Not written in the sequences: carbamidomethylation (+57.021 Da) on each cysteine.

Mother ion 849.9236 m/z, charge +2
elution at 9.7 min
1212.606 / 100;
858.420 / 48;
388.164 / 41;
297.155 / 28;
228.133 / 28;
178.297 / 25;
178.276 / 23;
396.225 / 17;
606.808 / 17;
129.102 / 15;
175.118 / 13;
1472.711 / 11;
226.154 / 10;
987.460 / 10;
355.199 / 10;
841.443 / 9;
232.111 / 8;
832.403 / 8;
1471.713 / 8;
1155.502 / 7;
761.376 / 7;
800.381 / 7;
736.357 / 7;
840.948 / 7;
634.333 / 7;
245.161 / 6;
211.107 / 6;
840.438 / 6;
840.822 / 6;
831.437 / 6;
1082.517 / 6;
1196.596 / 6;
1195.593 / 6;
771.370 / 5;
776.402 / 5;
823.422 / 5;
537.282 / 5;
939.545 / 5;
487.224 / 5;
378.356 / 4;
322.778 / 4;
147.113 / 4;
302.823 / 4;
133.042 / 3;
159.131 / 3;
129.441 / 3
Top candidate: VQCVPKEPHSFQSR, probability 99%
Chemical formula: C73H115N23O22S
Calculated mass: 1697.8308 Da
Explained intensity: 60%
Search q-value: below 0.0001
Neutral mass: 1697.833 Da
Stretches of unproven order: P5-K6, H9-S10, F11-S13
Annotated peaks: [(1212.61, "y10"), (858.42, "y7"), (388.16, "b3"), (228.13, "b2"), (606.81, "y10++"), (175.12, "y1"), (1472.71, "y12 isotope"), (226.15, "int PK"), (987.46, "y8"), (355.20, "int PKE"), (1471.71, "y12"), (761.38, "y6"), (800.38, "y13++"), (736.36, "y12++"), (211.11, "b2-NH3"), (1196.60, "y10-NH3 isotope"), (1195.59, "y10-NH3"), (537.28, "y4"), (133.04, "imm C(cam)")]

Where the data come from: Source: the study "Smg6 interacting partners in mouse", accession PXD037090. Sample: Mus musculus. The proteins had been digested by trypsin. Data were collected with HCD fragmentation on LTQ Orbitrap Elite.